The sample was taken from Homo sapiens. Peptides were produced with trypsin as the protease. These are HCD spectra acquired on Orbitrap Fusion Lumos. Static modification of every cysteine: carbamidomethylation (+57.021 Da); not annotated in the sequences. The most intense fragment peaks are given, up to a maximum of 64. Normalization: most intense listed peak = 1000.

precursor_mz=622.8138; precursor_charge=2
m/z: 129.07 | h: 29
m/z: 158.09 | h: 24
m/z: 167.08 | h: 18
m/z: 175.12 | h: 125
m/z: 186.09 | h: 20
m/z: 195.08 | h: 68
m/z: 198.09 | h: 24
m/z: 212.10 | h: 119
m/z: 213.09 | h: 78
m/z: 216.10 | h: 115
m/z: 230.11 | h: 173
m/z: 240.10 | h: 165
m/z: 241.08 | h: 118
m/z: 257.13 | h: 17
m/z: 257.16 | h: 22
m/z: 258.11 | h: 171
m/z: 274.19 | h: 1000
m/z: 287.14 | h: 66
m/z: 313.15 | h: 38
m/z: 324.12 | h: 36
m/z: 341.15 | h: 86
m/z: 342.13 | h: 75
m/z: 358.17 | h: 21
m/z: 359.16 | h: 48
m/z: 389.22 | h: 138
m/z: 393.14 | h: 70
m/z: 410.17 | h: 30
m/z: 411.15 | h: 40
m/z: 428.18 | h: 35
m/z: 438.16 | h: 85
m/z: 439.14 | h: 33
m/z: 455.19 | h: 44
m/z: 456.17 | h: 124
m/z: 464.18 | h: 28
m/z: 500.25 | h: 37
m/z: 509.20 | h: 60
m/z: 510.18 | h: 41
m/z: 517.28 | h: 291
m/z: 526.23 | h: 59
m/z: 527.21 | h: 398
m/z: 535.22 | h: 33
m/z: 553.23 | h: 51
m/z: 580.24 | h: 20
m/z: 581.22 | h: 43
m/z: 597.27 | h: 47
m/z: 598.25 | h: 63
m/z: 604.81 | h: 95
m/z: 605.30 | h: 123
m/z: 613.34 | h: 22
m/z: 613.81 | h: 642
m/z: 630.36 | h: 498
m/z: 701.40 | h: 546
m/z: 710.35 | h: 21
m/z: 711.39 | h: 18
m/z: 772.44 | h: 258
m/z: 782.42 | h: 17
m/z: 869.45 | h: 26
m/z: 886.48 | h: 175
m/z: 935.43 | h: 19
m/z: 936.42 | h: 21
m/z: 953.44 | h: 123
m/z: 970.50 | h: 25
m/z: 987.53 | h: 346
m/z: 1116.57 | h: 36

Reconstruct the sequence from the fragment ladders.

The precursor ion at m/z 622.8138 carries charge 2+, so its neutral mass is 1243.613 Da.

y series, read from the C-terminus, starting from water plus a proton (19.018):
y1 175.12: +156.10 = R
y2 274.19: +99.07 = V
y3 389.22: +115.03 = D
y4 517.28: +128.06 = Q
y5 630.36: +113.08 = L/I
y6 701.40: +71.04 = A
y7 772.44: +71.04 = A
y8 886.48: +114.04 = N
y9 987.53: +101.05 = T
y10 1116.57: +129.04 = E
From the final y ion to the whole peptide (MH+): 128.05 = Q

b series, read from the N-terminus, starting from a proton (1.007):
b2 258.11: +257.10 = a gap that could be A + W, or C(+57.02) + P, or E + Q
b3 359.16: +101.05 = T

It matches QETNAALQDVR, which is 1243.616 Da by calculation. The steps do not tell L from I, so the letters chosen there are not shown by the ladders.

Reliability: 99%
Identified fragments:
158.09: y1-NH3
175.12: y1
186.09: int(NA)
198.09: int(TN-H2O)
216.10: int(TN)
230.11: a2
240.10: b2-H2O
241.08: b2-NH3
257.13: int(NAA)
257.16: y2-NH3
258.11: b2
274.19: y2
287.14: int(TNA)
341.15: b3-H2O
342.13: b3-NH3
358.17: int(TNAA)
359.16: b3
389.22: y3
455.19: b4-H2O
456.17: b4-NH3
500.25: y4-NH3
517.28: y4
526.23: b5-H2O
527.21: b5-NH3
597.27: b6-H2O
598.25: b6-NH3
613.34: y5-NH3
613.81: precursor-H2O^2
630.36: y5
701.40: y6
710.35: b7-H2O
772.44: y7
869.45: y8-NH3
886.48: y8
953.44: b9-H2O
970.50: y9-NH3
987.53: y9
1116.57: y10